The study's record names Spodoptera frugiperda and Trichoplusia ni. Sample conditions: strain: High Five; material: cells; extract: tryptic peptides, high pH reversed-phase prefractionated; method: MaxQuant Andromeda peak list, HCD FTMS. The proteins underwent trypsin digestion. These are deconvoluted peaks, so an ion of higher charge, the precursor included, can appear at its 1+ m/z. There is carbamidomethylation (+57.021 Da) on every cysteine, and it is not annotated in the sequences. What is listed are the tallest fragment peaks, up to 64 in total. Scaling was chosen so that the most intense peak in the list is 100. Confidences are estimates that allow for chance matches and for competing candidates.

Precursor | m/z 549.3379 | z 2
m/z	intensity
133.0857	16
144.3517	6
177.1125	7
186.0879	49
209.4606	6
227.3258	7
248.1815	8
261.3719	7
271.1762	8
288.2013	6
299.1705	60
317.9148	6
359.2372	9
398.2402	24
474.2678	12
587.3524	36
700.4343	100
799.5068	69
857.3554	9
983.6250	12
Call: (carb)-AALVLLDAIR
P(correct): 0.80
Could also be: (carb)-AALVILDAIR (prob. 0.10)
Mass alone cannot separate the I and L versions.
Neutral mass: 1096.661 Da
Explained peaks, taking the likeliest candidate: b2 = 186.0879, a3 = 271.1762, y2 = 288.2013, b3 = 299.1705, y3 = 359.2372, b4 = 398.2402, y4 = 474.2678, y5 = 587.3524, y6 = 700.4343, y7 = 799.5068, y9 = 983.6250